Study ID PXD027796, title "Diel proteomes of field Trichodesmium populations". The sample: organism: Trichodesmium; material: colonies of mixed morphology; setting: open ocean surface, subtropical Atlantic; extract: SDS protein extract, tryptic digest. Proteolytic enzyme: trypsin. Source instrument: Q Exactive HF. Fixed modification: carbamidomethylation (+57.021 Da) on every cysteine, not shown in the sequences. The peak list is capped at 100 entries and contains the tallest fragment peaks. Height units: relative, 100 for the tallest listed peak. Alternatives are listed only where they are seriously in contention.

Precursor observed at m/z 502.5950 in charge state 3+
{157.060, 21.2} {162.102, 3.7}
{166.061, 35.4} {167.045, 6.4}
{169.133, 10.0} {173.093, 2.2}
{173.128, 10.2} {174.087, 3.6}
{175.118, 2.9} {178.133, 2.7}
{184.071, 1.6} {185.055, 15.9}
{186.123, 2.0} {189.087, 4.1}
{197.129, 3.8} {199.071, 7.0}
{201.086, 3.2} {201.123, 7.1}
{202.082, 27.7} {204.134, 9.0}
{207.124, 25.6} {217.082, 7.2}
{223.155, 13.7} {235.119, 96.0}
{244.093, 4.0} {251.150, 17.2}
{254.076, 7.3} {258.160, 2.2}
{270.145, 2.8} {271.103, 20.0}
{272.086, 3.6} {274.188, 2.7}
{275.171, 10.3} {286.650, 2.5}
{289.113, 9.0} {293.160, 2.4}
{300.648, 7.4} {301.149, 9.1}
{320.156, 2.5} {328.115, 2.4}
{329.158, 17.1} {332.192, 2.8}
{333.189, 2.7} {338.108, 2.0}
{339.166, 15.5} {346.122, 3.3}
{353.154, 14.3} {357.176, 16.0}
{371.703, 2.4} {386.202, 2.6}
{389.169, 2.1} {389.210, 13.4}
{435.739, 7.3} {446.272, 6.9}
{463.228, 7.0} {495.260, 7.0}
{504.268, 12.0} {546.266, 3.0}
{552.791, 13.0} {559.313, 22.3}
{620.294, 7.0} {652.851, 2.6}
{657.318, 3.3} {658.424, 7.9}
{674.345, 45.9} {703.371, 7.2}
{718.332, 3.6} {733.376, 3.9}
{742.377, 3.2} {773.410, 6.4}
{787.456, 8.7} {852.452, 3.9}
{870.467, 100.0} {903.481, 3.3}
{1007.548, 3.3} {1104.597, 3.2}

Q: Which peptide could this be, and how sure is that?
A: SNSIPHPIDGVGGGAK
Chance of being right: 98%
Alternatives: none

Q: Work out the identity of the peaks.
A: y3 275.171; y4 332.192; y5 389.210; y9 773.410; y10 870.467; y10^2+ 435.739; y11^2+ 504.268; y12^2+ 552.791; y14^2+ 652.851; b2 202.082; b3 289.113; y2-NH3 201.123; y10-H2O 852.452; y11-H2O^2+ 495.260; b2-H2O 184.071; b2-NH3 185.055; b3-H2O 271.103; b3-NH3 272.086; a2 174.087; internal-HPID 463.228

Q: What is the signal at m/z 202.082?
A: That peak, m/z 202.082, is b2: the first 2 residues (SN), charge 1+.

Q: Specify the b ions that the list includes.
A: b2 and b3.